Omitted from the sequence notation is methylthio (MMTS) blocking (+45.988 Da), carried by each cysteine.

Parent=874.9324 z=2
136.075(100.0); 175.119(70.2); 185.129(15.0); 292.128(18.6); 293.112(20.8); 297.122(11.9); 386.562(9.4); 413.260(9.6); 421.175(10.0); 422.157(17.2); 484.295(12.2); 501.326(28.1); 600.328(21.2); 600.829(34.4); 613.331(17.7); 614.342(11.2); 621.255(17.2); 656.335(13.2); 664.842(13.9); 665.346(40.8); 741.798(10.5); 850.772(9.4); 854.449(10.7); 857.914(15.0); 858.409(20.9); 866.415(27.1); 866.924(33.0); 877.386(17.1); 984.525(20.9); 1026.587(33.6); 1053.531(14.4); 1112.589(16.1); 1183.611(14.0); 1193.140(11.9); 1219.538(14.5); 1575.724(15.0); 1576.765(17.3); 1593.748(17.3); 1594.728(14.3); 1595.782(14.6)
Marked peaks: 136.08 -> imm(Y) | 175.12 -> y1 | 866.92 -> precursor-NH3++ 13C | 501.33 -> y4 | 866.42 -> precursor-NH3++ | 600.33 -> y10++ | 293.11 -> int. YE | 292.13 -> b3 | 613.33 -> y5-NH3 | 422.16 -> int. YEE | 621.26 -> b6 | 664.84 -> y11++ | 656.34 -> y11-NH3++ | 484.30 -> y4-NH3 | 421.18 -> b4 | 413.26 -> y3-NH3
Match: GAYEEAQEQLEAVRR (0.90)
Modifications: none; Chemical formula: C73H117N23O27; Monoisotopic mass: 1747.8489 Da; Share of listed intensity explained: 51%; Cleavages seen: 6 of 14; Order not shown by the fragments: G1-Y3, Q7-E11, A12-R14

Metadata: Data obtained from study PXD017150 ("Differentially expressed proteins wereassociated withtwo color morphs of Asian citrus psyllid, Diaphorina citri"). The analysed material came from Diaphorina citri. Proteins were proteolysed with trypsin. The instrument in this experiment was Q Exactive.